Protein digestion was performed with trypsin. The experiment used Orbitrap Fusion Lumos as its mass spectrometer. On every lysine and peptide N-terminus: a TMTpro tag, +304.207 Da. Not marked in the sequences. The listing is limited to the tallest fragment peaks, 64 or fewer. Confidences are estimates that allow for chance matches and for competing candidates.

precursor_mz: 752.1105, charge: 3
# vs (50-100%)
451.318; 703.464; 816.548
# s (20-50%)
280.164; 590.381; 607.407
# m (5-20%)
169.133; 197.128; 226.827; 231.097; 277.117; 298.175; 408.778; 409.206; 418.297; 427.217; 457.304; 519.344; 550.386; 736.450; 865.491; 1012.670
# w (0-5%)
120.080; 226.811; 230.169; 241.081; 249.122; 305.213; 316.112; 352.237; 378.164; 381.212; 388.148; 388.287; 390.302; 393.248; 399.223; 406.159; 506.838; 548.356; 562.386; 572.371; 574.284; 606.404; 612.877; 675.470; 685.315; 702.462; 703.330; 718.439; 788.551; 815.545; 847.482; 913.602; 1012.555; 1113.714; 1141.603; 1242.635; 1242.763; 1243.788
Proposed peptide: ITAILPVTEFEEGVK (prob. 99%)
Modifications: only the fixed ones; Molecular formula: C92[13C]14H174N18[15N]4O30; Bond coverage: 14 of 14; Order not shown by the fragments: none
Annotation: 120.080: Imm-F, 169.133: int(PV-CO), 197.128: int(PV), 231.097: int(TE), 249.122: int(EF-CO), 277.117: int(EF), 280.164: int(PVT-H2O), 298.175: int(PVT), 305.213: tag ion, 316.112: int(EEG), 378.164: int(TEF), 388.148: int(EFE-H2O), 390.302: a1, 406.159: int(EFE), 418.297: b1, 427.217: int(PVTE), 451.318: y1, 519.344: b2, 550.386: y2, 562.386: a3, 572.371: b3-H2O, 574.284: int(PVTEF), 590.381: b3, 607.407: y3, 675.470: a4, 703.330: int(PVTEFE), 703.464: b4, 718.439: y4-H2O, 736.450: y4, 788.551: a5, 816.548: b5, 847.482: y5-H2O, 865.491: y5, 913.602: b6, 1012.555: y6, 1012.670: b7, 1113.714: b8, 1141.603: y7, 1242.763: b9